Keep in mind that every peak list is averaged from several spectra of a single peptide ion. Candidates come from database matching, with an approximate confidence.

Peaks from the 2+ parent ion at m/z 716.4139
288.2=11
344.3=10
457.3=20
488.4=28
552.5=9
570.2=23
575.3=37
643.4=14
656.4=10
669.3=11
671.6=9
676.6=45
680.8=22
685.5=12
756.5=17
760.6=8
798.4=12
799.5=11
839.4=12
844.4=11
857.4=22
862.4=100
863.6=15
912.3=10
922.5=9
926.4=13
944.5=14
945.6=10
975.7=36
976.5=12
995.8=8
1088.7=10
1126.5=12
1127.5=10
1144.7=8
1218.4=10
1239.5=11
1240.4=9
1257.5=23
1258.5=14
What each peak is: 288.2 (y2), 488.4 (y4), 575.3 (y5), 676.6 (y6), 862.4 (y7), 975.7 (y8), 1088.7 (y9), 344.3 (b3), 457.3 (b4), 570.2 (b5), 756.5 (b6), 857.4 (b7), 944.5 (b8), 1144.7 (b10), 844.4 (y7-H2O), 552.5 (b5-H2O), 839.4 (b7-H2O), 926.4 (b8-H2O), 1126.5 (b10-H2O), 863.6 (y7 isotope), 945.6 (b8 isotope), 1127.5 (b10-H2O isotope)
Call: ITEIIWTSSLIR
Match probability: 0.99
Protein: DNA-directed RNA polymerase III subunit rpc1 (rpc1, O94666)
Protein positions: 277-288
Order not shown by the fragments: I1-E3, S9-L10, I11-R12

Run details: The sample was taken from Schizosaccharomyces pombe. MS/MS fragmentation: CID. Fragment m/z values are accurate only to about 0.5.